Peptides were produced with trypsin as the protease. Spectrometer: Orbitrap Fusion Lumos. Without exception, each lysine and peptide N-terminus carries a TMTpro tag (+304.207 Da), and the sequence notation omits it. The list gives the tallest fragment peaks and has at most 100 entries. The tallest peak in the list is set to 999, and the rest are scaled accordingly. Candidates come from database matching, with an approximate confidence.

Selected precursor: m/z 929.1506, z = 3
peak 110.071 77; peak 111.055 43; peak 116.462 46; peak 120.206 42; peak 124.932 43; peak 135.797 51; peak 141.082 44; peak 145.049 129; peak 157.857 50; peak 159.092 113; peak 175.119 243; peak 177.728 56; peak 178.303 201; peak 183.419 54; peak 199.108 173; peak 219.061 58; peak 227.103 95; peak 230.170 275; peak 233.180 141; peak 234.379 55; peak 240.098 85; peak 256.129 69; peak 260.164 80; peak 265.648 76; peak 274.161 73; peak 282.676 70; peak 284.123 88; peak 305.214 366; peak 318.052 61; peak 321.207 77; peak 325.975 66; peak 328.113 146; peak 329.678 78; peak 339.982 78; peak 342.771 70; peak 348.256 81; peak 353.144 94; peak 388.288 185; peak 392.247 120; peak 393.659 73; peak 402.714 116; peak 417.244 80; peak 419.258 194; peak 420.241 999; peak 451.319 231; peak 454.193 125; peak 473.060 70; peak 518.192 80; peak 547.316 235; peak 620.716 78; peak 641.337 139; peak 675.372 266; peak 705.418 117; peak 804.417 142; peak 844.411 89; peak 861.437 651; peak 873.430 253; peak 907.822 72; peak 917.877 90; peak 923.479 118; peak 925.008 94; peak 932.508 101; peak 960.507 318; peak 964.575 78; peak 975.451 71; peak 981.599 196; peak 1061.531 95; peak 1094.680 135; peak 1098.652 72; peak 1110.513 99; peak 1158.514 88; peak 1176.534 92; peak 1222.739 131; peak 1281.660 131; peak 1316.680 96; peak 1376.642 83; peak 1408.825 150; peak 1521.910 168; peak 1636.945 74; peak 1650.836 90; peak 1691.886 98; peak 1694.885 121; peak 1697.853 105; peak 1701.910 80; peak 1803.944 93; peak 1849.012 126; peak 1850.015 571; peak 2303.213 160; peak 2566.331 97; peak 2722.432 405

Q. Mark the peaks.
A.
  175.119 y1 +R
  981.599 y6
  1094.680 y7 +L
  1222.739 y8 +Q
  1408.825 y9 +W
  1521.910 y10 +I
  1636.945 y11 +D
  1849.012 y13 +PD
  925.008 y13^2
  420.241 b1 +D
  675.372 b4 +PTG
  964.575 y6-17
  873.430 b6-64
  392.247 a1
  907.822 precursor-64^3
  923.479 precursor-17^3
  256.129 int PTG
  328.113 int DPD
  518.192 int PTGM[+15.9949]D
  159.092 imm(W)
  305.214 tag ion

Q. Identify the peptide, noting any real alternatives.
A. {"DPTGM[+15.9949]DPDDIWQLSSSLKR": "confident"}

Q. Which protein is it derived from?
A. Signal peptidase complex subunit 2 (Spcs2, Q9CYN2), residues 147 to 165.

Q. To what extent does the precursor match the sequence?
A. Calc. m/z 929.1489, error +1.8 ppm.

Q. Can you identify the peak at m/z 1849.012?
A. That peak, m/z 1849.012, is y13: the last 13 residues (PDDIWQLSSSLKR), charge 1+.